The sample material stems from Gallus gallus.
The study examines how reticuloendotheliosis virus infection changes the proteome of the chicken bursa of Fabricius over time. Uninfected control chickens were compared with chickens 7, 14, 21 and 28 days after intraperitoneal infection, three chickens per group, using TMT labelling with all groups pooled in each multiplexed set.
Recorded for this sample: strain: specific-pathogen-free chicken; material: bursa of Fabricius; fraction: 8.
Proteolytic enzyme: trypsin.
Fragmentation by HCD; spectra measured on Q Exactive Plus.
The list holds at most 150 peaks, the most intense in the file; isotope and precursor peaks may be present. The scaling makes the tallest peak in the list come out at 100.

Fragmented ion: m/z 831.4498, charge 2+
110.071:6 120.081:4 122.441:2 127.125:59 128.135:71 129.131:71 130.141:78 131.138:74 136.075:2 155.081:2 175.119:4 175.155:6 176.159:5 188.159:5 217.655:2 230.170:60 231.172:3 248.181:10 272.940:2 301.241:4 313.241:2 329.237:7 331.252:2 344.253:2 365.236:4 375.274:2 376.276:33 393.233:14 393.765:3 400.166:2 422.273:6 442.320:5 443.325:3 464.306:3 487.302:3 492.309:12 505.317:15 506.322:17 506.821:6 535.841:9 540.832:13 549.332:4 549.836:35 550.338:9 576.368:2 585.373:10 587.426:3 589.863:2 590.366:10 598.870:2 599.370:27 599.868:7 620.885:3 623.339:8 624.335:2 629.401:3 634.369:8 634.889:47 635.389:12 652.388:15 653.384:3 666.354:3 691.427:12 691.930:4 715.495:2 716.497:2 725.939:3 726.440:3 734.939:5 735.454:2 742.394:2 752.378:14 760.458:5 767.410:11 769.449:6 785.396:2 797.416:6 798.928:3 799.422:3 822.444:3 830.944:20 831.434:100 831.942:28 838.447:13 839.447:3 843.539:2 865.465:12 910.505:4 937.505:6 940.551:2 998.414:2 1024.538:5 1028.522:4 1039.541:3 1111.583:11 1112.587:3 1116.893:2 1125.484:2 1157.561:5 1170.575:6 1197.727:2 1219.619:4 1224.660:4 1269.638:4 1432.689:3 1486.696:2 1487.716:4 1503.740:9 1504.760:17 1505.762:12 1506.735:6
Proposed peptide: [TMT6plex]-YVMELYEEK[TMT6plex]
Estimated probability: 99%
Modifications: a TMT 6/10/11-plex tag on the N-terminus and a TMT 6/10/11-plex tag on K9; Share of listed intensity explained: 47%; Source protein: Centromere-associated protein E (CENPE, A0A8V0Z615); Residues: 1722-1730; Species: Gallus gallus; Order not fixed by the main ion series: none
Annotation: {"376.276": "y1", "505.317": "y2", "634.369": "y3", "797.416": "y4", "910.505": "y5", "1039.541": "y6", "1170.575": "y7", "1269.638": "y8", "393.233": "b1", "492.309": "b2", "623.339": "b3", "752.378": "b4", "865.465": "b5", "1028.522": "b6", "1157.561": "b7", "487.302": "y2-18", "365.236": "a1", "464.306": "a2", "822.444": "precursor-18^2", "136.075": "imm. Y", "230.170": "tag ion", "127.125": "tag reporter", "128.135": "tag reporter", "129.131": "tag reporter", "130.141": "tag reporter", "131.138": "tag reporter", "231.172": "tag ion 13C"}